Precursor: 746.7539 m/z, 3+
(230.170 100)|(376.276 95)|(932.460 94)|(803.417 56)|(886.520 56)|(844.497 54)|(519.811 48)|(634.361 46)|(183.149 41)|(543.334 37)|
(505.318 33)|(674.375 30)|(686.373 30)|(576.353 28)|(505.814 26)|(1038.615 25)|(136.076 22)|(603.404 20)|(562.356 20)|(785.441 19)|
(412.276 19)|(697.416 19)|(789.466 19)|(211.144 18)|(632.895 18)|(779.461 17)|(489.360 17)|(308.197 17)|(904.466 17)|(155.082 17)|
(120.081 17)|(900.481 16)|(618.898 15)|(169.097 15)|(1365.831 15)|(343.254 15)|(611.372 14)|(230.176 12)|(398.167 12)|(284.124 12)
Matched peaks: 376.276 = y1 +K(+229.16); 489.360 = y2 +I; 603.404 = y3 +N; 789.466 = y5 +GE; 886.520 = y6 +P; 343.254 = b1 +(+229.16)-L; 543.334 = b3 +AE; 674.375 = b4 +M; 803.417 = b5 +E; 932.460 = b6 +E; 904.466 = y14-NH3++; 284.124 = int(PGE); 308.197 = int(PPL); 398.167 = int(PGEN); 230.170 = intact tag
Plausible peptides:
- (+229.16)-LAEMEEPPLLPGENIK(+229.16), almost certain, 99%
Molecular formula: C95[13C]8H170N20[15N]2O30S | Monoisotopic mass: 2237.2383 Da | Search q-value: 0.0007 | Source protein: Phosphatidylinositol-3,5-bisphosphate 3-phosphatase MTMR2 (MTMR2, Q13614) | Organism: Homo sapiens | Measured neutral mass: 2237.240 Da | Residues the ladder does not order: A2-E3, P7-L10, G12-E13

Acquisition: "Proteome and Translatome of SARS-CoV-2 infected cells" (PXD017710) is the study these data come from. Source species: Homo sapiens. Conditions of this sample: run type: fraction series; material: cells; fraction: 3. The digest was prepared with trypsin. The measurements used Q Exactive HF as the mass spectrometer and HCD for fragmentation.